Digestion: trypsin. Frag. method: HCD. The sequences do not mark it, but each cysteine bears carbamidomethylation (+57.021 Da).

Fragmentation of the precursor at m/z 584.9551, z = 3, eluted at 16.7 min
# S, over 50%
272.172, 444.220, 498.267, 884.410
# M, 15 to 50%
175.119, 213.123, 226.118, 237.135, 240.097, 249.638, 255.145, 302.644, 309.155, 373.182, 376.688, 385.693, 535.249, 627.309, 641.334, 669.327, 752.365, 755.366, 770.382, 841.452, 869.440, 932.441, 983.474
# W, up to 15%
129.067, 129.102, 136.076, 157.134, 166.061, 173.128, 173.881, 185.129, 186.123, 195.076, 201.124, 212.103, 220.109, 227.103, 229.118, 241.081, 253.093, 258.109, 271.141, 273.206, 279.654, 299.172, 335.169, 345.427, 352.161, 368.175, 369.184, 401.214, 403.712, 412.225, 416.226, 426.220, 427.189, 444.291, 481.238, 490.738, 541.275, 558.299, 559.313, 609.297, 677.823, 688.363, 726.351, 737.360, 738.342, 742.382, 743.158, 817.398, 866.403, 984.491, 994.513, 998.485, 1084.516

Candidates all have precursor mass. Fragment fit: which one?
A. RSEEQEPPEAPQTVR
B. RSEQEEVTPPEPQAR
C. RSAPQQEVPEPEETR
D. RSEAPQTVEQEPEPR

D fits best.

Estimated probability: 0.99
Assignments:
ion	m/z
y1	175.119
y2	272.172
y3	401.214
y4	498.267
y4++	249.638
y5	627.309
y6	755.366
y7	884.410
y8	983.474
y9	1084.516
b3	373.182
b4	444.220
b5	541.275
b5++	271.141
b6	669.327
b6++	335.169
b7	770.382
b7++	385.693
b8	869.440
b9	998.485
y2-NH3	255.145
y4-NH3	481.238
y5-H2O	609.297
y6-H2O	737.360
y6-NH3	738.342
y6-H2O++	369.184
y7-H2O	866.403
b4-NH3	427.189
b7-H2O	752.365
b7-H2O++	376.688
b8-H2O++	426.220
b9-H2O++	490.738
a4	416.226
a6	641.334
a7	742.382
a8	841.452
internal TV-CO	173.128
internal TV	201.124
internal PQ	226.118
internal EP	227.103
internal VE	229.118
internal EQ-H2O	240.097
internal EQ	258.109